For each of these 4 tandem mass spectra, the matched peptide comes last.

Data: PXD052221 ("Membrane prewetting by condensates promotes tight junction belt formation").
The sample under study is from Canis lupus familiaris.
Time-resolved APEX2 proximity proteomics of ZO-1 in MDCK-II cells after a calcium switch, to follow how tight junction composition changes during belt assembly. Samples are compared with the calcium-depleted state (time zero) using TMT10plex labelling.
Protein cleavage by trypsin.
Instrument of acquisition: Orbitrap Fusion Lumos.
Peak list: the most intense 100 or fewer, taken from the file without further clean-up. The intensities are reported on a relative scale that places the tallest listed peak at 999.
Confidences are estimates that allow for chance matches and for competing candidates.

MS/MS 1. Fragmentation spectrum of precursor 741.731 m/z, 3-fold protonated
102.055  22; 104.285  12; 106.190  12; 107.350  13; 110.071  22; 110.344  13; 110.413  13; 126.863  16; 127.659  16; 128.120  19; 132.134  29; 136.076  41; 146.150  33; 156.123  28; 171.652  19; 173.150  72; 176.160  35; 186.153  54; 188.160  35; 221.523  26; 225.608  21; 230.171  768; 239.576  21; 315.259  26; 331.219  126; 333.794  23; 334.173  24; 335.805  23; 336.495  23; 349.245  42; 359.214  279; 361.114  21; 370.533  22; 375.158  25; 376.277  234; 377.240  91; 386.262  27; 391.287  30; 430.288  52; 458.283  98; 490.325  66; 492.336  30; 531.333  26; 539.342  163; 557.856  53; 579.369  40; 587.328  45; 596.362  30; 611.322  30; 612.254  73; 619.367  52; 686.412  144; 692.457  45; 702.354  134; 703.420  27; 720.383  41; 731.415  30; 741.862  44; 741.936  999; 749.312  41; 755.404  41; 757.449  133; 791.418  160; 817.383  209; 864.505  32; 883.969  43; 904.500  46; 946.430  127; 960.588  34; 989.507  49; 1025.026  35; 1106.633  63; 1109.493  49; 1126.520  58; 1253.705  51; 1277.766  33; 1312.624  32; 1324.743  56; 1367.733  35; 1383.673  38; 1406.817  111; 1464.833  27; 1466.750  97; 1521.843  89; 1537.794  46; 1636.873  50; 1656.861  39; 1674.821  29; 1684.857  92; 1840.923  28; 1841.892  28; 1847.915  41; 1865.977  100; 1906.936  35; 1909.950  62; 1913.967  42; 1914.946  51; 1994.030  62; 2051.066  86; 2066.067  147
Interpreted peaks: y1 (376.277); y2 (539.342); y3 (686.412); y4 (757.449); y5^2 (557.856); y6 (1277.766); y7 (1406.817); y8 (1521.843); y9 (1636.873); b1 (359.214); b2 (458.283); b3 (587.328); b4 (702.354); b5 (817.383); b6 (946.430); b7 (1109.493); b8 (1466.750); b9 (1537.794); b10 (1684.857); b11 (1847.915); a1 (331.219); a2 (430.288); a10 (1656.861); imm(E) (102.055); imm(Y) (136.076); cleaved tag (230.171)
Peptide call: [+229.1629]-EVEDDEYK[+229.1629]AFYK[+229.1629] - near certain, 99%

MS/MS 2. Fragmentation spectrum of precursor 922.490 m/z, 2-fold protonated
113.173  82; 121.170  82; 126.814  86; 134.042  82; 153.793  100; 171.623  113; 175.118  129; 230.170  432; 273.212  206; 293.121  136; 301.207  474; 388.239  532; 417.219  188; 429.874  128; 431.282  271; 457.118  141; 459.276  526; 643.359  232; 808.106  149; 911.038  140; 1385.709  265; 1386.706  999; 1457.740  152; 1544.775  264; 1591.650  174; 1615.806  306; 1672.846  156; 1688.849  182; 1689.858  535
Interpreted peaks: y1 (175.118); y3 (417.219); y13 (1385.709); b1 (301.207); b2 (388.239); b3 (459.276); b5 (643.359); a1 (273.212); a3 (431.282); cleaved tag (230.170)
Peptide call: [+229.1629]-ASAPSPLTVGTSENQR - very likely, 90%

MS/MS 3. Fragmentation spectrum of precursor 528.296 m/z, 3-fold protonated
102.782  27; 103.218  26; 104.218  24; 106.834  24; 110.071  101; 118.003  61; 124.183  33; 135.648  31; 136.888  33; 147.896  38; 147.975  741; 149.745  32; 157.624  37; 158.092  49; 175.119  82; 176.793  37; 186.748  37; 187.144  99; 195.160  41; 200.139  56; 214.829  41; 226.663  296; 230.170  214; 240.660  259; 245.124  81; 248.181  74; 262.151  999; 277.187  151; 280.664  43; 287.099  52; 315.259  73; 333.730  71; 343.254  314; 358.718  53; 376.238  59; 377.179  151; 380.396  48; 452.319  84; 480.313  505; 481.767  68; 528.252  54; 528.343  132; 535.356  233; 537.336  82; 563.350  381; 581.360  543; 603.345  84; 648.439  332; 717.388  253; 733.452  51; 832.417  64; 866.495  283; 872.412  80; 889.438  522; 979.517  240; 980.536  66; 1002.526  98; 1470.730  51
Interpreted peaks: y1 (175.119); y2 (262.151); y3 (377.179); y5 (603.345); y6 (717.388); y7 (832.417); y8 (889.438); y9 (1002.526); b1 (343.254); b2 (480.313); b2^2 (240.660); b3 (581.360); b5^2 (376.238); b6 (866.495); b7 (980.536); y1-NH3 (158.092); y2-NH3 (245.124); y8-NH3 (872.412); b3-H2O (563.350); b5-H2O (733.452); b7-H2O^2 (481.767); a1 (315.259); a2 (452.319); internal GDN (287.099); imm(H) (110.071); cleaved tag (230.170)
Peptide call: [+229.1629]-LHTLGDNLLDSR - near certain, 99%

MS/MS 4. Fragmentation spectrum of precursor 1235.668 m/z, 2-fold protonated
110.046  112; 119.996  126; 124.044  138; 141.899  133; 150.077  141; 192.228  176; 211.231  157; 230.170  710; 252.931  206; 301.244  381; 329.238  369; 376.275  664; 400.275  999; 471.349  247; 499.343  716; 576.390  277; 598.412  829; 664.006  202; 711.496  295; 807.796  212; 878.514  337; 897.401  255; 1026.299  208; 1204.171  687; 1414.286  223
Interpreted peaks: y1 (376.275); y3 (576.390); y6 (878.514); b1 (329.238); b2 (400.275); b3 (499.343); b4 (598.412); b5 (711.496); a1 (301.244); a3 (471.349); cleaved tag (230.170)
Peptide call: [+229.1629]-VAVVLM[+15.9949]DTQGAFDSQSTVK[+229.1629] - very likely, 90%